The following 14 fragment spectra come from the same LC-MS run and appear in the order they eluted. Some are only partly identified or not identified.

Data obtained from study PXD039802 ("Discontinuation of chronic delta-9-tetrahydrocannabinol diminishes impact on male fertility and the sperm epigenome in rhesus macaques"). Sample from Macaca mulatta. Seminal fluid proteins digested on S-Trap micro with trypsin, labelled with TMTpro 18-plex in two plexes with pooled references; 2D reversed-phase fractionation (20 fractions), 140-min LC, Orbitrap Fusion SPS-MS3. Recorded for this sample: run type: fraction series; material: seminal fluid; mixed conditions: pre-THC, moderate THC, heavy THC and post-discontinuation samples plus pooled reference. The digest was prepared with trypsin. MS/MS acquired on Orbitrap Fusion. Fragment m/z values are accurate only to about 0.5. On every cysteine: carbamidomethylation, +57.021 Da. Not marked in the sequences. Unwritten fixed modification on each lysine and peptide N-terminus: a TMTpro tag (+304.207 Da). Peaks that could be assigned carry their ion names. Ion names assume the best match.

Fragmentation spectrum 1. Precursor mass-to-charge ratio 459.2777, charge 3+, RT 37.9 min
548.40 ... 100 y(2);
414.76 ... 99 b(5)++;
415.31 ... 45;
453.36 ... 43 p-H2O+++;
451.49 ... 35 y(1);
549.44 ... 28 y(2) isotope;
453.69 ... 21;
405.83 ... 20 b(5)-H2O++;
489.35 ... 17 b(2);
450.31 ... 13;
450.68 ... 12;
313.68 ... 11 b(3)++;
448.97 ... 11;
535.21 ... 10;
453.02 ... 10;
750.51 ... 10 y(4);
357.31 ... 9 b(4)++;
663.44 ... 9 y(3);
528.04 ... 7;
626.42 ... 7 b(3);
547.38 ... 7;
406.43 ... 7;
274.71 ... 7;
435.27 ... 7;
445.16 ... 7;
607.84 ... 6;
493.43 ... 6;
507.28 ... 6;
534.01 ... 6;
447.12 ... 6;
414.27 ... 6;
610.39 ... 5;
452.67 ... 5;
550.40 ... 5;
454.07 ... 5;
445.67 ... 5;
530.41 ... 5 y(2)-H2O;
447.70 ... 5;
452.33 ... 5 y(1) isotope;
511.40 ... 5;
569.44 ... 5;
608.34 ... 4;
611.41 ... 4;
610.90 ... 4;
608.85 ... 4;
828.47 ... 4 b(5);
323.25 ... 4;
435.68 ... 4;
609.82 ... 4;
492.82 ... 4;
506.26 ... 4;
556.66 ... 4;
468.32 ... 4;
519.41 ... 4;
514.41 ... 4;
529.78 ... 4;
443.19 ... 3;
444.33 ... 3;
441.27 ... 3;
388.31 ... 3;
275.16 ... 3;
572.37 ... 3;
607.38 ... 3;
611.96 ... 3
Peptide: ALHSDPK
Estimated probability: 0.60
Other possibilities: anything else, 0.40
Precursor neutral mass: 1374.811 Da

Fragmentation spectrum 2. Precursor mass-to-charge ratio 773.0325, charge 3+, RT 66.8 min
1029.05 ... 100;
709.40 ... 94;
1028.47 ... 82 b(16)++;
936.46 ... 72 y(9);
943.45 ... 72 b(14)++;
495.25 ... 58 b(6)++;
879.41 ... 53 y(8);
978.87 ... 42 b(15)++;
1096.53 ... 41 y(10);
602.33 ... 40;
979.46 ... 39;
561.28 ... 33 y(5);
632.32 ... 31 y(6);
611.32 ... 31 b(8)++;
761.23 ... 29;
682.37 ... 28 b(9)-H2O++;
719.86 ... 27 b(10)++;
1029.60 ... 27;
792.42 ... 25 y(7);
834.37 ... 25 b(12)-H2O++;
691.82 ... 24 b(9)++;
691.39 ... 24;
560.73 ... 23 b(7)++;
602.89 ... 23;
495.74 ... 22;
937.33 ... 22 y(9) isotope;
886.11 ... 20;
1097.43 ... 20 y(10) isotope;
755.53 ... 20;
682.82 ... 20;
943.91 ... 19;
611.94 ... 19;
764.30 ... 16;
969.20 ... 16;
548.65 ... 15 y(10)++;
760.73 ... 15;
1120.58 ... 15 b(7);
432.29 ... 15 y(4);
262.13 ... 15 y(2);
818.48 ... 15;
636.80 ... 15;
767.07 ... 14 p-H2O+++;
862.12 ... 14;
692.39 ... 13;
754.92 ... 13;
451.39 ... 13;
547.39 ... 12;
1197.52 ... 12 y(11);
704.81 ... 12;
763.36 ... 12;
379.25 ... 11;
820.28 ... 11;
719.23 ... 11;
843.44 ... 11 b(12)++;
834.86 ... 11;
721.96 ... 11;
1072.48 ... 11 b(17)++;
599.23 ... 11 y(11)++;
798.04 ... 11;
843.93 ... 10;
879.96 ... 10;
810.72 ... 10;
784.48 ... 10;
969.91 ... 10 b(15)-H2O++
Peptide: HVFSVDMTCGSCAEAVSR
Estimated probability: 0.99
Monoisotopic mass: 2316.0622 Da; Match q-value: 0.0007; Precursor neutral mass: 2316.076 Da

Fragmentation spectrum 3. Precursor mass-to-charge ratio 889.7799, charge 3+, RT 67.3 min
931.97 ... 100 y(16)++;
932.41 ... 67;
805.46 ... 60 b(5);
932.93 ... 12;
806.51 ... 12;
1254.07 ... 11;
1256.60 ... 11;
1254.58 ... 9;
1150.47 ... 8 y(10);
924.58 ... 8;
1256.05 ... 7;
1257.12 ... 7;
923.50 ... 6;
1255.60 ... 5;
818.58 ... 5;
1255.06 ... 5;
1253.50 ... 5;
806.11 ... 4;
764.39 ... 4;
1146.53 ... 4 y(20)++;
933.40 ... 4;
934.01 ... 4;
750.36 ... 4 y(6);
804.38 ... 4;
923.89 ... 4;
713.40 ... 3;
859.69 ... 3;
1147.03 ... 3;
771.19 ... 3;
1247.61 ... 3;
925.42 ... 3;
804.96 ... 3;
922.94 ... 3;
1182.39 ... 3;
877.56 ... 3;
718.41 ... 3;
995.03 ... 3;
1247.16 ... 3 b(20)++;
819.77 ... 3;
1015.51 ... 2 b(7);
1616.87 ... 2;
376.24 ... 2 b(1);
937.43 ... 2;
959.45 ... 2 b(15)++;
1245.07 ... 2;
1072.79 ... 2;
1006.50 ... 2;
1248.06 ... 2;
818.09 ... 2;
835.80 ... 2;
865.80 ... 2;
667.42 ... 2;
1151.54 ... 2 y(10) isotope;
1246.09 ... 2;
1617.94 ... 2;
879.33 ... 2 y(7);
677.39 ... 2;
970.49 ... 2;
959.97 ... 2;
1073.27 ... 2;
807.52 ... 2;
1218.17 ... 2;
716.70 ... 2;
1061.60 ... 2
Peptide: ASLNDPLCSVRPSSETCNSIR
Estimated probability: 0.90
Monoisotopic mass: 2666.3077 Da; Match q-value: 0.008; Precursor neutral mass: 2666.318 Da

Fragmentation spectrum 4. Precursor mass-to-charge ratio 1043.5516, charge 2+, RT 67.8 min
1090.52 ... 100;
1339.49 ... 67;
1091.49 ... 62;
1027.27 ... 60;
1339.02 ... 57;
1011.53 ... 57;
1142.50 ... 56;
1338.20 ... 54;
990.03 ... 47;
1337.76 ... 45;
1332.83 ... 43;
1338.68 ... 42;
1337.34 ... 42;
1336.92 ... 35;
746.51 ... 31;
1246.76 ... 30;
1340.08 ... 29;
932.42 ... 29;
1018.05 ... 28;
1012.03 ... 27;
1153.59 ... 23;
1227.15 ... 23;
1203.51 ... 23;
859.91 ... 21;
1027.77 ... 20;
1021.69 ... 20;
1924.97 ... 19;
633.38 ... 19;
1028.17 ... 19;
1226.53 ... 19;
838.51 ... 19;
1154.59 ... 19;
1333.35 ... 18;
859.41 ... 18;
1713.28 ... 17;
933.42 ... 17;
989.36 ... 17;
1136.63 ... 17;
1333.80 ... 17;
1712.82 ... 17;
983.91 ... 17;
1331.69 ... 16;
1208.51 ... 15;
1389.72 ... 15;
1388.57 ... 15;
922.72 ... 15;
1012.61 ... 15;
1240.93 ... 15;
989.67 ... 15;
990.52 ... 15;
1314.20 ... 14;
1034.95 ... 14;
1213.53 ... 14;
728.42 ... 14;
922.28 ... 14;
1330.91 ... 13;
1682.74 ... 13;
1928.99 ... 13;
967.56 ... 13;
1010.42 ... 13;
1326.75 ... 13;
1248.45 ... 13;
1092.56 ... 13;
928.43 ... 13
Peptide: no peptide assigned
Precursor neutral mass: 2085.089 Da

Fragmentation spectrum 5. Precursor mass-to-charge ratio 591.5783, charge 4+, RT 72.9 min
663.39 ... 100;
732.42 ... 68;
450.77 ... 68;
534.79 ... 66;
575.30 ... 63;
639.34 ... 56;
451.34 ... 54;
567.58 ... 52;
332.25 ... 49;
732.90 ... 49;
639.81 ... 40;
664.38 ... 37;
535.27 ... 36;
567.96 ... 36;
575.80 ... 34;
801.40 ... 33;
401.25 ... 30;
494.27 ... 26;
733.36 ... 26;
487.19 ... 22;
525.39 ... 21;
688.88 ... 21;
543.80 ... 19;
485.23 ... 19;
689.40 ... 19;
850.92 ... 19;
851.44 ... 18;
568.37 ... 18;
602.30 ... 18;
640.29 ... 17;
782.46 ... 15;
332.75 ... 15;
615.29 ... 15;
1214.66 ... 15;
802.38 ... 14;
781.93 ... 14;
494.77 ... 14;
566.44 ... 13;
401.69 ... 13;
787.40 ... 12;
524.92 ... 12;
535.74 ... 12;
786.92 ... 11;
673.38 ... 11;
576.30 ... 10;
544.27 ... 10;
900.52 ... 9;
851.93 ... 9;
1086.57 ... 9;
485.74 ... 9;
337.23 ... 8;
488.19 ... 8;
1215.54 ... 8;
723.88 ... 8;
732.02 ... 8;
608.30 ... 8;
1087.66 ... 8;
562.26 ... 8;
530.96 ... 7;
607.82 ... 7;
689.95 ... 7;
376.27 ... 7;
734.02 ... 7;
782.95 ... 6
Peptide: no confident match
Precursor neutral mass: 2362.284 Da

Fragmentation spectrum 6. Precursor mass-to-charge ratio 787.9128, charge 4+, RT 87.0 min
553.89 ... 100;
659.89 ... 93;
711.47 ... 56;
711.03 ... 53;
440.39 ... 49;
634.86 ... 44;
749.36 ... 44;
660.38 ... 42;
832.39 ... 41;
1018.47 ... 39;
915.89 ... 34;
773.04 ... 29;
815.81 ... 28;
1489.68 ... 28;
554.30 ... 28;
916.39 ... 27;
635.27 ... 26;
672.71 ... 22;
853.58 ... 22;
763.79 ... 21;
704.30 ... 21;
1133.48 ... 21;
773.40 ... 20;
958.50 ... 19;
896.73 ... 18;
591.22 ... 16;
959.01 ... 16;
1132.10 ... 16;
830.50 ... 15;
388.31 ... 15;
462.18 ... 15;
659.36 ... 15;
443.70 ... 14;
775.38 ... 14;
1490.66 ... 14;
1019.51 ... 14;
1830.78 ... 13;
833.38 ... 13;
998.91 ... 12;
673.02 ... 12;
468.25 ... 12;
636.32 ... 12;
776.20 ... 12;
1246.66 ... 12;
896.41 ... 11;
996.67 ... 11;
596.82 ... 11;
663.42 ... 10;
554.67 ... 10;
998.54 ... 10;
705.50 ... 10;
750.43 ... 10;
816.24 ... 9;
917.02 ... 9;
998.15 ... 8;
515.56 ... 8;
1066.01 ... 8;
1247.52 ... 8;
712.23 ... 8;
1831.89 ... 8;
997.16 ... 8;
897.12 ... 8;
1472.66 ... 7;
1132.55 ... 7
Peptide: not identified
Precursor neutral mass: 3147.622 Da

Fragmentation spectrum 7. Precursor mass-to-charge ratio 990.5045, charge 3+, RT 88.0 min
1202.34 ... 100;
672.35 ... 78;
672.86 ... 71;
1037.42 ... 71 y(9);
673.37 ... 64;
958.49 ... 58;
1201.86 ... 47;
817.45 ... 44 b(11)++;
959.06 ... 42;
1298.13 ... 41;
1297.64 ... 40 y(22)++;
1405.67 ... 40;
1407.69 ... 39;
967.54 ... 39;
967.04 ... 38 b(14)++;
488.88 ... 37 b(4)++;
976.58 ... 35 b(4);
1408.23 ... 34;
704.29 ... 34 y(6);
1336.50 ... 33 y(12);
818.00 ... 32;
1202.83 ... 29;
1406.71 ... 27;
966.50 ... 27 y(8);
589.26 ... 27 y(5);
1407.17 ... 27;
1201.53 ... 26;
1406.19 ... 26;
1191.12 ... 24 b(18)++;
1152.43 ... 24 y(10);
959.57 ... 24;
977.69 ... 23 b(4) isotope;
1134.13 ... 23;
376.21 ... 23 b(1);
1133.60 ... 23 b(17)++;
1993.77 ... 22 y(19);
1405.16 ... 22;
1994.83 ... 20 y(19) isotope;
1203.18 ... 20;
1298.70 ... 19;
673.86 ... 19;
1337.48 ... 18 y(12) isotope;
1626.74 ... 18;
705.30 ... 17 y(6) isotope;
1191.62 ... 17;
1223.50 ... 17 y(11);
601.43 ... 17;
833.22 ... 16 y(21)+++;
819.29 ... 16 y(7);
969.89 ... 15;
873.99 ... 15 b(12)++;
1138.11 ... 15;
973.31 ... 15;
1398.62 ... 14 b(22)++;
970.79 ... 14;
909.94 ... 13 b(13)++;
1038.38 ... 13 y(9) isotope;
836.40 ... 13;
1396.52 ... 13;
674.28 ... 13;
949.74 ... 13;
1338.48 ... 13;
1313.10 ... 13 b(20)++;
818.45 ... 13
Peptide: APAKPPGSGFDLADAFDDQDNGR
Estimated probability: 0.99
Monoisotopic mass: 2968.4812 Da; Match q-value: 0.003; Precursor neutral mass: 2968.492 Da

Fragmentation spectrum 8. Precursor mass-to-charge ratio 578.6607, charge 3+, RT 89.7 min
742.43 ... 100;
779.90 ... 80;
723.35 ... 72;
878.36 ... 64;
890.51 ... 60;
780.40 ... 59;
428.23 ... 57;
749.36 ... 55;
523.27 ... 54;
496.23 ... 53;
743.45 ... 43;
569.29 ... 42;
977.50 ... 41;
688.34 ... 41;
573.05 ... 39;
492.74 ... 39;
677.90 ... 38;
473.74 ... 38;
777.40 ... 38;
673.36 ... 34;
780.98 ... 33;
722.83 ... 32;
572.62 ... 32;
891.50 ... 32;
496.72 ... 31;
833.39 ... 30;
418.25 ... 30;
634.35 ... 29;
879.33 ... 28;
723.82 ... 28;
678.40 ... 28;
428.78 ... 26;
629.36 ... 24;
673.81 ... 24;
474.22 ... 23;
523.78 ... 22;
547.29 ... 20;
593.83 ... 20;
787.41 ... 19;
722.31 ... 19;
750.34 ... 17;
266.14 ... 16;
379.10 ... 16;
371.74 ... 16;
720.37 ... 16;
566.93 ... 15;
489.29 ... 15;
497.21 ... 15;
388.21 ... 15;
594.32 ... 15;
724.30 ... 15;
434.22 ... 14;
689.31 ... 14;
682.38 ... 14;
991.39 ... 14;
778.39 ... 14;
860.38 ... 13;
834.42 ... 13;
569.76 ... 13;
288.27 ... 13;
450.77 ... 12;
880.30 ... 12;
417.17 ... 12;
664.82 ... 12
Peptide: none found
Precursor neutral mass: 1732.960 Da

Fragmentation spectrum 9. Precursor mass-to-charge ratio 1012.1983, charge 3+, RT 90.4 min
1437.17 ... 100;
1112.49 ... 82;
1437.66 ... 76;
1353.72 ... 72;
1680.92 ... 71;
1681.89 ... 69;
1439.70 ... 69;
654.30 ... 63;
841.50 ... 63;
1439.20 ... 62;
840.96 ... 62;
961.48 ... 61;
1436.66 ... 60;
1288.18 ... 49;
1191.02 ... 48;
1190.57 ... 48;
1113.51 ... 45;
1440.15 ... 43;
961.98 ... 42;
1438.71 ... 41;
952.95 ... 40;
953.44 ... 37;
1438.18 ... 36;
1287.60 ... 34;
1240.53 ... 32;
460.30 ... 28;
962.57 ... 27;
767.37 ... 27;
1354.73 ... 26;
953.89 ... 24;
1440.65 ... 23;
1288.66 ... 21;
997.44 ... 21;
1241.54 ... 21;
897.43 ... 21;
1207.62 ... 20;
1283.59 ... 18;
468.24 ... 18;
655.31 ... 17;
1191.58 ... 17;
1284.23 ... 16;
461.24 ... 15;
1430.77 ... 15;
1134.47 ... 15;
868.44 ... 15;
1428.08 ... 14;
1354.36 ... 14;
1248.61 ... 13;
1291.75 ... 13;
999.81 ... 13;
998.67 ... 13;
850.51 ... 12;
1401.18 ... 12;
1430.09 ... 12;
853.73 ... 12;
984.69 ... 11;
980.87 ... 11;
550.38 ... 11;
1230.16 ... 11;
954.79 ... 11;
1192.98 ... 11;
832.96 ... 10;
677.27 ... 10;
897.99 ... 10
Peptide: no peptide assigned
Precursor neutral mass: 3033.573 Da

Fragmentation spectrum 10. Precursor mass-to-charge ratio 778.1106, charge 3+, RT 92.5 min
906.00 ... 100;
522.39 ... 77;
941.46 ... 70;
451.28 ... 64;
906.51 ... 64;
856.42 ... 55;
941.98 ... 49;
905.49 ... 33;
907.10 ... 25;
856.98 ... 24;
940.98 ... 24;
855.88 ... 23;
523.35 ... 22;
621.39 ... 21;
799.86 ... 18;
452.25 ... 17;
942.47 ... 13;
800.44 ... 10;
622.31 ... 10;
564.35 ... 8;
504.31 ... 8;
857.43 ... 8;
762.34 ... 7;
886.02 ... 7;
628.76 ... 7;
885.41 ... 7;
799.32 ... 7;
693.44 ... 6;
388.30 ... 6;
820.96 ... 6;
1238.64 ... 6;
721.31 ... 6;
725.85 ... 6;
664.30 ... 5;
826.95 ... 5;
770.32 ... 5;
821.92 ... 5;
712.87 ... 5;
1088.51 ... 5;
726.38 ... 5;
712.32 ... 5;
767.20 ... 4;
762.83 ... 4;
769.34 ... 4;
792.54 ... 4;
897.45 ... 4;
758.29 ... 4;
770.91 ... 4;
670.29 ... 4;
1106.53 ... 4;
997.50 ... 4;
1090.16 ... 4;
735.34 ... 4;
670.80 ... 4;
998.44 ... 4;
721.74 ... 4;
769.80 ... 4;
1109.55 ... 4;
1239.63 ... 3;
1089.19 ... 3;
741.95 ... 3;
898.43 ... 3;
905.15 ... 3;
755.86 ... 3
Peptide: no confident match
Precursor neutral mass: 2331.310 Da

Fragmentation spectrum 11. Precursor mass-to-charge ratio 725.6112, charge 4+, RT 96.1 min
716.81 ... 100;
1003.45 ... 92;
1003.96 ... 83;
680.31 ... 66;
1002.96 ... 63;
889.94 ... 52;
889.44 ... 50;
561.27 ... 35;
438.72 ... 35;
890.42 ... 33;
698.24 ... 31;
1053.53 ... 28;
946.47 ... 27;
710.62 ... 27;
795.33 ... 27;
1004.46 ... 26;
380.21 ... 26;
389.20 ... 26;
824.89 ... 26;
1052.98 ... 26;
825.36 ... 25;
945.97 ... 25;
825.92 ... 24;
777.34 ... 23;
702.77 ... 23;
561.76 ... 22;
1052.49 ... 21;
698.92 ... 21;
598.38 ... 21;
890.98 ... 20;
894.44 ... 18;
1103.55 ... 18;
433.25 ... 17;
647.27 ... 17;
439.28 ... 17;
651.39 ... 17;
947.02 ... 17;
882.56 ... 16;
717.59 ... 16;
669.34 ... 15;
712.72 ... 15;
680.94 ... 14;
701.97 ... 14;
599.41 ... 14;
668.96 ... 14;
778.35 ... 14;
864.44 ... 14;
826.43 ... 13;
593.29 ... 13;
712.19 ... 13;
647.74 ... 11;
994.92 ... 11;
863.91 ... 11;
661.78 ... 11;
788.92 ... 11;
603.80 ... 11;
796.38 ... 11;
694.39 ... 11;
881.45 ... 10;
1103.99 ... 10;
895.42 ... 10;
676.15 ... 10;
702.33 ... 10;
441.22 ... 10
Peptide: none found
Precursor neutral mass: 2898.416 Da

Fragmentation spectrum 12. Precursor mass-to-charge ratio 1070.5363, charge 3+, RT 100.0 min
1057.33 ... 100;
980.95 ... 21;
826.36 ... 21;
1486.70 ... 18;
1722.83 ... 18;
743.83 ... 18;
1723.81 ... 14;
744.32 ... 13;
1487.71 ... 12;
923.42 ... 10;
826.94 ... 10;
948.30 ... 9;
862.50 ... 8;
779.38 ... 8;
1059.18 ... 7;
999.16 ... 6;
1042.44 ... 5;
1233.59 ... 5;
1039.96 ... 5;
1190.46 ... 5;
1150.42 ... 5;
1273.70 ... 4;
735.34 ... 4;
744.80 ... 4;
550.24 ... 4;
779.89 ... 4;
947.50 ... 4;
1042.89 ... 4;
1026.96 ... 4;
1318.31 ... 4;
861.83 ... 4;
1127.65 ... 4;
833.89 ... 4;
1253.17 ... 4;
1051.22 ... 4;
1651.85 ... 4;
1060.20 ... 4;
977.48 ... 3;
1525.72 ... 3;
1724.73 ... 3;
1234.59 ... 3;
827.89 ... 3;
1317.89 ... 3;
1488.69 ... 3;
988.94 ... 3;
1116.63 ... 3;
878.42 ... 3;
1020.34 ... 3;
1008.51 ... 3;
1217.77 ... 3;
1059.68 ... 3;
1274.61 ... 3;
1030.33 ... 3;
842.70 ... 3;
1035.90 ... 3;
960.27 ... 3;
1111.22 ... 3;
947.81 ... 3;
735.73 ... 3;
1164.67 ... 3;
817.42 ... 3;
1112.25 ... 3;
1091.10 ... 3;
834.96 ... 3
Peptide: no reliable match
Precursor neutral mass: 3208.587 Da

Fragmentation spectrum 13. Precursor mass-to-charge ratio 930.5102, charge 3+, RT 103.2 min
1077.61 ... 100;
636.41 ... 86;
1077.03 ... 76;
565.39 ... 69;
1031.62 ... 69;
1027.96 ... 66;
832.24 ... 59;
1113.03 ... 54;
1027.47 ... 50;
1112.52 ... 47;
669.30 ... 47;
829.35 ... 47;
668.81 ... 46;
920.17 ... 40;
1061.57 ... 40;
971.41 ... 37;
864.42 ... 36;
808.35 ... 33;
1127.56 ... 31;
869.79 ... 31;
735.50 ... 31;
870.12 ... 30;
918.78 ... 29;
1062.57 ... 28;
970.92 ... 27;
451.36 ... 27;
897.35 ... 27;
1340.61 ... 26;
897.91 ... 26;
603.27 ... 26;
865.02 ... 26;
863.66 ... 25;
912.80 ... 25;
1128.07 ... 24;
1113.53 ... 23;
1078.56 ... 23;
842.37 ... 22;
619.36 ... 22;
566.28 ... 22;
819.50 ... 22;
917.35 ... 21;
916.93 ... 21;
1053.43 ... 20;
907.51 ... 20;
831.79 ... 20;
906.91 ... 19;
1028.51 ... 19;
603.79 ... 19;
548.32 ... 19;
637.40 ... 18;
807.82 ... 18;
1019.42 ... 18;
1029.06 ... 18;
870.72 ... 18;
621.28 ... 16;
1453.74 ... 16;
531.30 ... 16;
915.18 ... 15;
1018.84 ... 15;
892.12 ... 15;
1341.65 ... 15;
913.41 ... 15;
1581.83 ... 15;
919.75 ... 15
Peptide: not identified
Precursor neutral mass: 2788.509 Da

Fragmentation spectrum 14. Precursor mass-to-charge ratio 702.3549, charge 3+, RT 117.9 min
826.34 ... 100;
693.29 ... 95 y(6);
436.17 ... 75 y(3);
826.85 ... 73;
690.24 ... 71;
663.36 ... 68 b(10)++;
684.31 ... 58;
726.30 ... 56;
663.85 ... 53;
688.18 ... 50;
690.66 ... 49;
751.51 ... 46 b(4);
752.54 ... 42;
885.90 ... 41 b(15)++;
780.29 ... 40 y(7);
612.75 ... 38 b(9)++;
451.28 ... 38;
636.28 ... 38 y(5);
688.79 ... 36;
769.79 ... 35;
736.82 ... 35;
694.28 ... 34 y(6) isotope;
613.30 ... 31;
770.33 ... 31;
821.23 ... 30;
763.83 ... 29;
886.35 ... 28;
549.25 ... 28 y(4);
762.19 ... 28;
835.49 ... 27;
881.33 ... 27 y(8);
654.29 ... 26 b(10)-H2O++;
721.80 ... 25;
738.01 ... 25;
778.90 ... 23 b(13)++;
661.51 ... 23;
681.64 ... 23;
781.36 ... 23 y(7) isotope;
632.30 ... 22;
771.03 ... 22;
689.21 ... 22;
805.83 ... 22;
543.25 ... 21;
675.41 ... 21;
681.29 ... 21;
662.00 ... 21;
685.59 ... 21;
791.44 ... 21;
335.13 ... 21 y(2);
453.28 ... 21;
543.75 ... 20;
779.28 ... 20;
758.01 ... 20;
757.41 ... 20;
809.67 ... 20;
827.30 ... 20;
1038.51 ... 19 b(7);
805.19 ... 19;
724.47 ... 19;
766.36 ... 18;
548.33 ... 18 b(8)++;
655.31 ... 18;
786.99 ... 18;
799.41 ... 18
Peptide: LGYITADGETSGSITCR
Estimated probability: 0.99
Monoisotopic mass: 2104.0431 Da; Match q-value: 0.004; Precursor neutral mass: 2104.043 Da